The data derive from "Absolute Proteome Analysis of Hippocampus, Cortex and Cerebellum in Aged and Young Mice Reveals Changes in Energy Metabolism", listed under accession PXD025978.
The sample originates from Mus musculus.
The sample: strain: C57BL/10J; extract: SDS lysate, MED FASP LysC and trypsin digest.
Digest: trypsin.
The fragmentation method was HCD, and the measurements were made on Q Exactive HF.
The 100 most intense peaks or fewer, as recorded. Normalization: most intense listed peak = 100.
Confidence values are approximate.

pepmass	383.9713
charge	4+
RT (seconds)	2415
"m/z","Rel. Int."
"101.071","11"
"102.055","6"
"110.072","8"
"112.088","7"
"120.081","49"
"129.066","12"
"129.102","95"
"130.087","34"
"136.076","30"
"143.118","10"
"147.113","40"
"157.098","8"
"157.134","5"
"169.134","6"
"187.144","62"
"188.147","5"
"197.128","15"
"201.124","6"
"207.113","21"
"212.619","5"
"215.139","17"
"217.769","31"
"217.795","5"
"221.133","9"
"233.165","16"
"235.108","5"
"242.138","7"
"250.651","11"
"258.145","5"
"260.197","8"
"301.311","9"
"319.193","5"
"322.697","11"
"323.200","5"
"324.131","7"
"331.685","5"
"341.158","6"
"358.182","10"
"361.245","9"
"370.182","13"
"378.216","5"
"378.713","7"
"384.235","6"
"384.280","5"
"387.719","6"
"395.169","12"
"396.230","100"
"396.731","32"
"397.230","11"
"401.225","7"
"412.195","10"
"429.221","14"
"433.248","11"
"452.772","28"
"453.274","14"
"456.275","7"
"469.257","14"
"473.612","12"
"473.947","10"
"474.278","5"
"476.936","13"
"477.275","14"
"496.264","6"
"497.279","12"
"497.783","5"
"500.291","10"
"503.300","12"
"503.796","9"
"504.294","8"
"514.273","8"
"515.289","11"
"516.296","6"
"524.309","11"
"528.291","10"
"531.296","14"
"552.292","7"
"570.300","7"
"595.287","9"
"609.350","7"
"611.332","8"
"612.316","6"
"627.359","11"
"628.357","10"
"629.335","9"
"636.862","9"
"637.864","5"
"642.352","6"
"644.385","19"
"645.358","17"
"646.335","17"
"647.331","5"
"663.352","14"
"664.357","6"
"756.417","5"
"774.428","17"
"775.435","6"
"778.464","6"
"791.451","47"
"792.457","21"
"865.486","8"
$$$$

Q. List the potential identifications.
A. NSRAVTIFIRGGNK
Certainty: firm, 99%

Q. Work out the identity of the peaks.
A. 112.088 immonium R-NH3, 120.081 immonium F, 129.102 y1-H2O+, 130.087 y1-NH3+, 147.113 y1+, 322.697 y6++, 323.200 y6++ iso1, 341.158 b3-NH3+, 358.182 b3+, 384.235 IRGG internal, 387.719 y7-NH3++, 396.230 y7++, 396.731 y7++ iso1, 397.230 y7++ iso2, 401.225 a4+, 412.195 b4-NH3+, 429.221 b4+, 452.772 y8++, 453.274 y8++ iso1, 473.612 y13+++, 473.947 y13+++ iso1, 474.278 y13+++ iso2, 500.291 a5+, 503.300 y9++, 514.273 y5-NH3+, 528.291 b5+, 531.296 y5+, 611.332 b6-H2O+, 612.316 b6-NH3+, 627.359 y6-NH3+, 629.335 b6+, 636.862 b12++, 644.385 y6+, 774.428 y7-NH3+, 775.435 y7-NH3+ iso1, 791.451 y7+, 792.457 y7+ iso1

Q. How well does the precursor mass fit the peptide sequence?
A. The mass error is -1.4 ppm, as the calculated m/z is 383.9719.

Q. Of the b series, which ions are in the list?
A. b3, b4, b5, b6 and b12.

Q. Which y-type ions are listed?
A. y1, y5, y6, y7, y8, y9 and y13.